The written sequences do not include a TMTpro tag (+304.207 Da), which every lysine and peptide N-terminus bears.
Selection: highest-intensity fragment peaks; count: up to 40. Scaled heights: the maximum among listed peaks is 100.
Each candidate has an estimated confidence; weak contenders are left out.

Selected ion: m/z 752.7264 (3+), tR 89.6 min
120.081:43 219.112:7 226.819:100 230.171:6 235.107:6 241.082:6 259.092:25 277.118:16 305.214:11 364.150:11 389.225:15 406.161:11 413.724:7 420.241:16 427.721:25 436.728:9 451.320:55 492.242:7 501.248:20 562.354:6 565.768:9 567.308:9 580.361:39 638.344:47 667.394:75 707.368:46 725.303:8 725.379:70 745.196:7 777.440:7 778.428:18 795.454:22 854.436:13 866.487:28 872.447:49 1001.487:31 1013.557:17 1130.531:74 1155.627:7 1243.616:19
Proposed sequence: DFASFEELFAQSEK - 99%
Modifications: only the fixed ones; Elemental formula: C91[13C]14H156N18[15N]4O32; Calculated monoisotopic mass: 2255.1607 Da; Precursor mass error: -1.5 ppm; Intensity explained: 80%; Bonds covered: 13 of 13; Precursor neutral mass: 2255.157 Da
Ions assigned:
y1+	451.32
y2+	580.36
y3+	667.39
y4+	795.45
y5+	866.49
y6+	1013.56
b1+	420.24
b2+	567.31
b3+	638.34
b4+	725.38
b5+	872.45
b6+	1001.49
b7+	1130.53
b8+	1243.62
y2-H2O+	562.35
y4-H2O+	777.44
y4-NH3+	778.43
y4-H2O++	389.23
b4-H2O+	707.37
b5-H2O+	854.44
int(FA)	219.11
int(SF)	235.11
int(EE-H2O)	241.08
int(EE)	259.09
int(FE)	277.12
int(SFE)	364.15
int(FEE)	406.16
imm(F)	120.08
tag ion	305.21

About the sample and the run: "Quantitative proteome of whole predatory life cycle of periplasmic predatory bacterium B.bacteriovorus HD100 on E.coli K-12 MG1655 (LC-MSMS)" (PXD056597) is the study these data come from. Derived from Bdellovibrio bacteriovorus HD100. Experimental condition: strain: HD100 and K-12 MG1655; material: cell pellet; genotype: wild type; medium: Ca/HEPES buffer. Cleaved with trypsin. The mass spectrometer was Orbitrap Fusion Lumos.